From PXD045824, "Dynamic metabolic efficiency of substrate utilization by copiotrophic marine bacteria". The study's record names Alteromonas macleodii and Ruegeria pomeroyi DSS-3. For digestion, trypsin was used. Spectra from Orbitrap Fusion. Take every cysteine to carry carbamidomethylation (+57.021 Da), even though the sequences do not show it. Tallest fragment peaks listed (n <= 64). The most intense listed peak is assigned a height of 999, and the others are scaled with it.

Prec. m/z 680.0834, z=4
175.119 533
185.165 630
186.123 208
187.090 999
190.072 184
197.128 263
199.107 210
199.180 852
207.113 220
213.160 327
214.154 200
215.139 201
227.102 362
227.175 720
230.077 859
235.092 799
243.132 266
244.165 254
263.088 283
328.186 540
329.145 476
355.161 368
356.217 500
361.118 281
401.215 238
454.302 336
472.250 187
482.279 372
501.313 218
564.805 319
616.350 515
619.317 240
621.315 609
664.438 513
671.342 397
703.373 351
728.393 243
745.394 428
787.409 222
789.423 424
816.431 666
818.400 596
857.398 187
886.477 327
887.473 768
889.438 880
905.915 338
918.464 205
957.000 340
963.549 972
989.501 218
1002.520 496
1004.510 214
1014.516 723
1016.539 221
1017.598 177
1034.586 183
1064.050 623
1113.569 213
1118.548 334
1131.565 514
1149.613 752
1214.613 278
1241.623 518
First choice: MMDNVVDASRFPLPEQAAEAQNKR (very likely)
Mods: none | Elemental formula: C114H185N35O38S2 | Calculated monoisotopic mass: 2716.3061 Da | Mass error: -0.6 ppm | Share of listed intensity explained: 29% | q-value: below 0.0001 | Source protein: Vitamin B12-dependent ribonucleotide reductase (SPO3194, Q5LNK9) | Position in protein: 315-338 | Neutral mass: 2716.304 Da | Order not shown by the fragments: D3-V5, A8-L13, P14-Q16, A20-K23
Marked peaks:
| m/z | ion |
|---|---|
| 175.119 | y1 |
| 235.092 | a2 |
| 263.088 | b2 |
| 329.145 | internal-DNV |
| 355.161 | internal-PEQ |
| 361.118 | internal-MDN |
| 616.350 | y5 |
| 621.315 | y11++ |
| 745.394 | y6 |
| 816.431 | y7 |
| 887.473 | y8 |
| 957.000 | y17++ |
| 1014.516 | y18++ |
| 1064.050 | y19++ |
| 1241.623 | y11 |